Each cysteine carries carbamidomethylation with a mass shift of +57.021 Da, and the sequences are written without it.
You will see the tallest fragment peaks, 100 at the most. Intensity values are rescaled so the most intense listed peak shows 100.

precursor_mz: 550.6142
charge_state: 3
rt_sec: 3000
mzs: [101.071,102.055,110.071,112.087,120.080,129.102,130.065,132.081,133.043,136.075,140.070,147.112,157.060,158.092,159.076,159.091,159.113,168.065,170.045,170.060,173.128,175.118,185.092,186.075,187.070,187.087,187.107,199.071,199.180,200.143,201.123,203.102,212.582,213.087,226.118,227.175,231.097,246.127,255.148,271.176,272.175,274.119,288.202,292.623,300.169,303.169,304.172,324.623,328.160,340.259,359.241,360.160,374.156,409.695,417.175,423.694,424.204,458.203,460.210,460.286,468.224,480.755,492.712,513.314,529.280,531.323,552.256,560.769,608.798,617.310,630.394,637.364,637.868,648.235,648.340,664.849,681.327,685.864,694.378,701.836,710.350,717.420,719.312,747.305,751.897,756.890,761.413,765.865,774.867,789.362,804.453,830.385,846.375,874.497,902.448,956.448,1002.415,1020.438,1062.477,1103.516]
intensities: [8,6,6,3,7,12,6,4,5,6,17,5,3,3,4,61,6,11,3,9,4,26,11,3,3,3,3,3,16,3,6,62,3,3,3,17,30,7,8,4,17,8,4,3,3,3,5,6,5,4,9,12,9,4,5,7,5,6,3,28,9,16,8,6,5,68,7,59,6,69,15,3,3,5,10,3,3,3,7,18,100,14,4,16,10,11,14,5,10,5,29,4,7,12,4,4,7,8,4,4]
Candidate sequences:
1. M(ox)DNDRVVSSVATALR (99%)
PTMs: oxidation on M1
Molecular formula: C66H116N22O25S
Calculated mass: 1648.8203 Da
Explained intensity: 28%
Bonds covered: 13 of 14
Precursor neutral mass: 1648.821 Da
Annotation: imm(R-NH3) (112.087) | y1-NH3 (158.092) | y1 (175.118) | b2-CH4SO (199.071) | y2-NH3 (271.176) | y2 (288.202) | b5++ (324.623) | y3 (359.241) | b6++ (374.156) | b7++ (423.694) | b8-H2O++ (458.203) | y4 (460.286) | y5-H2O (513.314) | p-CH4SO+++ (529.280) | y5 (531.323) | y6 (630.394) | y12++ (637.364) | y12++ iso1 (637.868) | b5 (648.235) | y13-NH3++ (685.864) | y13++ (694.378) | y7 (717.420) | a6 (719.312) | b6 (747.305) | y14++ (751.897) | y8 (804.453) | b7 (846.375) | b9-CH4SO (956.448) | b9 (1020.438)

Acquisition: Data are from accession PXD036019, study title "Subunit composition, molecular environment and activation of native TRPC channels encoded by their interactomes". Species listed for the study: Mus musculus and Rattus norvegicus. Sample details: material: brain plasma membrane-enriched fraction; genotype: TRPC1 knockout; treatment: affinity purification with anti-TRPC1 antibodies (1A+1B); extract: solubilised in ComplexioLyte CL-91. Protease for the digest: trypsin.